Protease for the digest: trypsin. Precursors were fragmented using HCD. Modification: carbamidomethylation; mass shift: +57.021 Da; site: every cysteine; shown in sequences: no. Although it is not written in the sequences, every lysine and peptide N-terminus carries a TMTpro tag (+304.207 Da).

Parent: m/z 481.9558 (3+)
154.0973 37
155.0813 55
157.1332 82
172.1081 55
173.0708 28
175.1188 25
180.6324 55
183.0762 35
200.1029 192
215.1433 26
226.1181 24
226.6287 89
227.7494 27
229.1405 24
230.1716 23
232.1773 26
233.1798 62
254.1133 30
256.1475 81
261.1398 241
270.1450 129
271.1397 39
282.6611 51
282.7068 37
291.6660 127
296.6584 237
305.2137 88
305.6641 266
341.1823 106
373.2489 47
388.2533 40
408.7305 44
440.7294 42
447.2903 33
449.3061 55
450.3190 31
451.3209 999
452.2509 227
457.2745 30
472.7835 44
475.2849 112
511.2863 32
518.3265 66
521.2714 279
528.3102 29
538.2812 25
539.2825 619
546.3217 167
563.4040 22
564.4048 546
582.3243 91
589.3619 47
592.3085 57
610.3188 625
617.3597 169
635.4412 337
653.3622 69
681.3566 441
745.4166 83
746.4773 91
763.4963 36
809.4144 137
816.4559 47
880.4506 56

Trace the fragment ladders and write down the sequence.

The precursor's neutral mass is 1442.846 Da, given m/z 481.9558 and charge 3+.

y fragments, read from the C-terminus, starting with one water and one proton (19.018):
y1 451.3209: +432.3031 = K(+304.21)
y2 564.4048: +113.0839 = L/I
y3 635.4412: +71.0364 = A
y4 763.4963: +128.0551 = Q
Remaining mass between the last y ion and MH+: 680.36 = an unresolved gap

Take a proton (1.007) as the start and read the b series from the N-terminus:
b1 452.2509: +451.2436 = M(+15.99) with the terminal +304.21
b2 539.2825: +87.0316 = S
b3 610.3188: +71.0363 = A
b4 681.3566: +71.0378 = A
b5 809.4144: +128.0578 = Q
b6 880.4506: +71.0362 = A
Subtracting water and the last b ion from MH+: 545.39 = a gap, perhaps K(+304.21) + L/I

With a calculated mass of 1442.841 Da, M[Oxidation]SAAQALK is the matched peptide. Caveat: nothing in these steps tells L from I.

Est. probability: 0.99
Explained peaks: 172.1081 -> int(AQ-CO), 200.1029 -> int(AQ), 271.1397 -> int(AAQ), 282.7068 -> y2++, 305.2137 -> tag ion, 451.3209 -> y1, 452.2509 -> b1, 475.2849 -> b2-CH4SO, 511.2863 -> a2, 521.2714 -> b2-H2O, 539.2825 -> b2, 546.3217 -> b3-CH4SO, 564.4048 -> y2, 582.3243 -> a3, 592.3085 -> b3-H2O, 610.3188 -> b3, 617.3597 -> b4-CH4SO, 635.4412 -> y3, 653.3622 -> a4, 681.3566 -> b4, 745.4166 -> b5-CH4SO, 746.4773 -> y4-NH3, 763.4963 -> y4, 809.4144 -> b5, 816.4559 -> b6-CH4SO, 880.4506 -> b6